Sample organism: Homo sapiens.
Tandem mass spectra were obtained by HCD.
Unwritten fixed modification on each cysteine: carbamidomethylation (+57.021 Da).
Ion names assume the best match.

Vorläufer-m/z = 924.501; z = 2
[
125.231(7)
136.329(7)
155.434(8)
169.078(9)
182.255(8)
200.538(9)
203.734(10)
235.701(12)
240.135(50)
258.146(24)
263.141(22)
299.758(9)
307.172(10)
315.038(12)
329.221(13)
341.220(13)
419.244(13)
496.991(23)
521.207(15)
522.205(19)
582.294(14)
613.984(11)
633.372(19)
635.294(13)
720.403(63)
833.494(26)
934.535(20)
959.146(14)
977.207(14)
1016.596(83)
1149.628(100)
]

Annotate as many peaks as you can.
y2 +PF at 263.141 | y3 +R at 419.244 | y5 +LT at 633.372 | y6 +S at 720.403 | y7 +I at 833.494 | y8 +T at 934.535 | y10 +SQ at 1149.628 | b3 +VSA at 258.146 | b3-H2O at 240.135 | b6-H2O at 582.294

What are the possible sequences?
VSAVDQVSQTISLTRPF
Probability: 0.99

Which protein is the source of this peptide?
Enhancer of mRNA-decapping protein 3 (EDC3, Q96F86), residues 25 to 41.

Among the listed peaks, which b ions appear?
b3.

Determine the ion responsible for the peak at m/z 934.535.
m/z 934.535 is due to y8, that is, the last 8 residues (TISLTRPF), charge 1+.

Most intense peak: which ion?
m/z 1149.628 is identified as y10, representing the last 10 residues (SQTISLTRPF), charge 1+.